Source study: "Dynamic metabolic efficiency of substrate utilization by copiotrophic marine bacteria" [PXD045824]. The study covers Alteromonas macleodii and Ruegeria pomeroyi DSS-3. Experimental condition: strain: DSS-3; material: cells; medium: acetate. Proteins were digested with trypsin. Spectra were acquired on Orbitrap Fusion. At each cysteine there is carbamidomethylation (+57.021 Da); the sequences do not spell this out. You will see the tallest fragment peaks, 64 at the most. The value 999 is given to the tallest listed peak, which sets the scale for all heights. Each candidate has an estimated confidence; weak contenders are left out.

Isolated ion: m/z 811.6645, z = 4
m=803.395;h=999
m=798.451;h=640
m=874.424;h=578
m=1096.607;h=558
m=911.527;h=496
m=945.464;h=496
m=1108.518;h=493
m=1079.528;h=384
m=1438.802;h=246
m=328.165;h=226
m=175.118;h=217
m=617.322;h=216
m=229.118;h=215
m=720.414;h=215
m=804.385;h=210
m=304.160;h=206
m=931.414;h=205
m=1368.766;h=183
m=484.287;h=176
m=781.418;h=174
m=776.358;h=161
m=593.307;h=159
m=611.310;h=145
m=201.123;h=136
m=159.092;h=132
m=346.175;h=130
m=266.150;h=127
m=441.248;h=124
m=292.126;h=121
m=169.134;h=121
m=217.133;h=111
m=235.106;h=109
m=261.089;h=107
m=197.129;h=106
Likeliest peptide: GTYQDTPPAPFTLGMEVAGTINALGTGVSHLK, uncertain
Assignments: PPA internal 266.15, PFT-H2O internal 328.17, PFT internal 346.18, y4 484.29, y8-NH3 781.42, y8 798.45, y9 911.53, b9 931.41, y11 1096.61, y15 1438.80
Another precursor seems to contribute: IDPVIEDVEDSLYAAGEAIEER (3+, m/z 811.73): y1 175.12, b2 229.12, y2 304.16, y5 617.32, y8 874.42, y9 945.46, y10 1108.52